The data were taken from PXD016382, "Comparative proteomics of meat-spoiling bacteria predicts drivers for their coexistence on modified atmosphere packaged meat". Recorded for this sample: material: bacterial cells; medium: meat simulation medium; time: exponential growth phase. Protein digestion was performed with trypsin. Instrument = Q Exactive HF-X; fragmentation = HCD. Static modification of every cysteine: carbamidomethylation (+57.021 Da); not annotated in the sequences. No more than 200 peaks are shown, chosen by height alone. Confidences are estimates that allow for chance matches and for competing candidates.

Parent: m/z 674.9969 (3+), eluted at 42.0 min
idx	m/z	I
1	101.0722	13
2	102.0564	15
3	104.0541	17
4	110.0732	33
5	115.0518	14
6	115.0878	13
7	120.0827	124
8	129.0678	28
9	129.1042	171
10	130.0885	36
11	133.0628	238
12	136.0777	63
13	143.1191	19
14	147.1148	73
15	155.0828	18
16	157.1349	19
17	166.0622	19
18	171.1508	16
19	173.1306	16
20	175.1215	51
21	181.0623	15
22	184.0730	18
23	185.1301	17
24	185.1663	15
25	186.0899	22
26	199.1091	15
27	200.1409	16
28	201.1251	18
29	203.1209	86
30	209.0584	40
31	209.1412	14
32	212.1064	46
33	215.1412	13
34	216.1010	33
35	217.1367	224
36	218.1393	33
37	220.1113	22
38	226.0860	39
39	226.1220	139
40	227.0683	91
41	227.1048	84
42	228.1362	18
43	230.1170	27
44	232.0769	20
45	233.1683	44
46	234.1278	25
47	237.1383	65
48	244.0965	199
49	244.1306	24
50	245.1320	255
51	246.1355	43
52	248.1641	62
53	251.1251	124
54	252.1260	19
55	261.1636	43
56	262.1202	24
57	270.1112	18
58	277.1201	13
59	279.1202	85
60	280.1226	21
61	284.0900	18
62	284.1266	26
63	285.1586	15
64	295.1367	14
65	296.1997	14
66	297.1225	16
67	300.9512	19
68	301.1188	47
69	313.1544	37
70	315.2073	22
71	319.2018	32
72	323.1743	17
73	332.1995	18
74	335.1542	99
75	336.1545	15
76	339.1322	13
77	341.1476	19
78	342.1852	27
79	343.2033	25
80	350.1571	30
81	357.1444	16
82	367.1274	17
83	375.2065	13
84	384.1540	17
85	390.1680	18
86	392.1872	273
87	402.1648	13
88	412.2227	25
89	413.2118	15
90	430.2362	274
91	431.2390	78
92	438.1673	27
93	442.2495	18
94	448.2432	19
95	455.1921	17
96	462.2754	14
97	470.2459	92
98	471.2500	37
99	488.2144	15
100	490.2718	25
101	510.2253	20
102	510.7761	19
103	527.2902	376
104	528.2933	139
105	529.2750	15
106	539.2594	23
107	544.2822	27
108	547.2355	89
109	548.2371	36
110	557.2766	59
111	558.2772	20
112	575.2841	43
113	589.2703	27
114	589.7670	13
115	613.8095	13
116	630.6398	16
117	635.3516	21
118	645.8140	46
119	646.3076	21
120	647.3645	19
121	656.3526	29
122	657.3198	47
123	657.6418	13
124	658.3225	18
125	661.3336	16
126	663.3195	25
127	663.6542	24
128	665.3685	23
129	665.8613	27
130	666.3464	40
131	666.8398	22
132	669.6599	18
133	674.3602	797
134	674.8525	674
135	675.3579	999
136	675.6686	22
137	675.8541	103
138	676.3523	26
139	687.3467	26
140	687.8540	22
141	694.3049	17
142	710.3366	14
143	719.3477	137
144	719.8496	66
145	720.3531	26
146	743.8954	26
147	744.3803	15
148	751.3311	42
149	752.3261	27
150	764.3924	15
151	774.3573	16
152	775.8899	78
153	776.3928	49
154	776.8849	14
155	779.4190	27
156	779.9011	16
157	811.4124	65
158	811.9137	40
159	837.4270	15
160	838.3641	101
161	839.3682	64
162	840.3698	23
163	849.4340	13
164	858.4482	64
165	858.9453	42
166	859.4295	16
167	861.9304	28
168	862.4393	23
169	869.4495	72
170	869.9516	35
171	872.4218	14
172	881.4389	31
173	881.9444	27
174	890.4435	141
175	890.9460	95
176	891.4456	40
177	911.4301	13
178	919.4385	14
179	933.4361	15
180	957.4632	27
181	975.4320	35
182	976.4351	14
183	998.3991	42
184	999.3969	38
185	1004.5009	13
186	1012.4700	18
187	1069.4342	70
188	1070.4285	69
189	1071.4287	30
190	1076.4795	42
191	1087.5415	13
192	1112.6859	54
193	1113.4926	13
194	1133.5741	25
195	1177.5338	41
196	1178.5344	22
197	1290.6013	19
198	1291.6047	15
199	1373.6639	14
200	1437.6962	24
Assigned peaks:
| m/z | ion |
|---|---|
| 147.1148 | y1 |
| 248.1641 | y2 |
| 319.2018 | y3 |
| 448.2432 | y4 |
| 838.3641 | y7 |
| 975.4320 | y8 |
| 488.2144 | y8++ |
| 1076.4795 | y9 |
| 1177.5338 | y10 |
| 589.2703 | y10++ |
| 645.8140 | y11++ |
| 1437.6962 | y12 |
| 719.3477 | y12++ |
| 775.8899 | y13++ |
| 811.4124 | y14++ |
| 861.9304 | y15++ |
| 890.4435 | y16++ |
| 244.0965 | b2 |
| 301.1188 | b3 |
| 402.1648 | b4 |
| 129.1042 | y1-H2O |
| 130.0885 | y1-NH3 |
| 430.2362 | y4-H2O |
| 911.4301 | y8-CH4SO |
| 613.8095 | y11-CH4SO++ |
| 687.3467 | y12-CH4SO++ |
| 710.3366 | y12-H2O++ |
| 743.8954 | y13-CH4SO++ |
| 858.4482 | y16-CH4SO++ |
| 881.4389 | y16-H2O++ |
| 226.0860 | b2-H2O |
| 227.0683 | b2-NH3 |
| 284.0900 | b3-NH3 |
| 384.1540 | b4-H2O |
| 455.1921 | b5-H2O |
| 216.1010 | a2 |
| 212.1064 | internal GTA-H2O |
| 230.1170 | internal GTA |
| 332.1995 | internal AIF |
| 343.2033 | internal GTAI |
| 101.0722 | imm Q |
| 102.0564 | imm E |
| 104.0541 | imm M |
| 110.0732 | imm H |
| 120.0827 | imm F |
| 431.2390 | y4-H2O M+1 |
| 589.7670 | y10++ M+1 |
| 687.8540 | y12-CH4SO++ M+1 |
| 719.8496 | y12++ M+1 |
| 720.3531 | y12++ M+2 |
| 776.3928 | y13++ M+1 |
| 811.9137 | y14++ M+1 |
| 839.3682 | y7 M+1 |
| 840.3698 | y7 M+2 |
| 858.9453 | y16-CH4SO++ M+1 |
| 862.4393 | y15++ M+1 |
| 881.9444 | y16-H2O++ M+1 |
| 890.9460 | y16++ M+1 |
| 891.4456 | y16++ M+2 |
| 976.4351 | y8 M+1 |
| 1178.5344 | y10 M+1 |
Putative IDs:
  DQGTAIFLTTHNM(+15.99)EEATK, probability 0.99
Chemical formula: C85H135N23O32S
Share of listed intensity explained: 28%
Protein: ABC transporter ATP-binding protein (BTBSAS_90116, A0A1D2LPR8)
Stretches of unproven order: D1-Q2, N12-E14